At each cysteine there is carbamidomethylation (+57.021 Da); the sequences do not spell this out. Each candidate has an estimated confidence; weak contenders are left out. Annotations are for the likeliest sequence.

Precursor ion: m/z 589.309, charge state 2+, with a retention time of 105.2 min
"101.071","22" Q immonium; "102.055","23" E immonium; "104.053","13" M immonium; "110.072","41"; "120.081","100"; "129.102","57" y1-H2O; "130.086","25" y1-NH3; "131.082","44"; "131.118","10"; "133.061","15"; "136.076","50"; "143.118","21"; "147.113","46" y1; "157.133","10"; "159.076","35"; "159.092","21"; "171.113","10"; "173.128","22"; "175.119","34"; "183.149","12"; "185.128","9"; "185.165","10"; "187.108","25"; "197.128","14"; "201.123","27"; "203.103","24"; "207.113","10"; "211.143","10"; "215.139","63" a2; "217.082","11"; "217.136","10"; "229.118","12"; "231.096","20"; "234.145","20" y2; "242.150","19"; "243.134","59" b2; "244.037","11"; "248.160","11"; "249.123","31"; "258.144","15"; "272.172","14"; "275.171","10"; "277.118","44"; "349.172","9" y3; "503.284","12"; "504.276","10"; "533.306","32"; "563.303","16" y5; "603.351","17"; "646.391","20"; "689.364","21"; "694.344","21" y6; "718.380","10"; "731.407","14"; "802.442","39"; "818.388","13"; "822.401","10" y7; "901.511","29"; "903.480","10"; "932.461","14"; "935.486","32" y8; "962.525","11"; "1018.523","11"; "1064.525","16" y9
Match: IELQMTLDSK - 99%
PTMs: none
Molecular formula: C50H88N12O18S
Calculated mass: 1176.6060 Da
Explained intensity: 30%
Bond coverage: 8 of 9
Source protein: Rho-associated protein kinase 2 (ROCK2, O75116)
Species: Homo sapiens
Residues whose order the peaks leave open: T6-L7
Probably co-isolated: FEVAQVESLR (2+), giving 175.119 is y1, 277.118 is b2, 504.276 is y4, 731.407 is y6, 802.442 is y7, 901.511 is y8

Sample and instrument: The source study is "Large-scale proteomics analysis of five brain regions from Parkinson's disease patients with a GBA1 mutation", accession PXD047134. Source organism: Homo sapiens. Conditions of this sample: material: brain tissue; clinical group: idiopathic Parkinson's disease. Proteolytic enzyme: trypsin. Instrument: Q Exactive HF; fragmentation: HCD.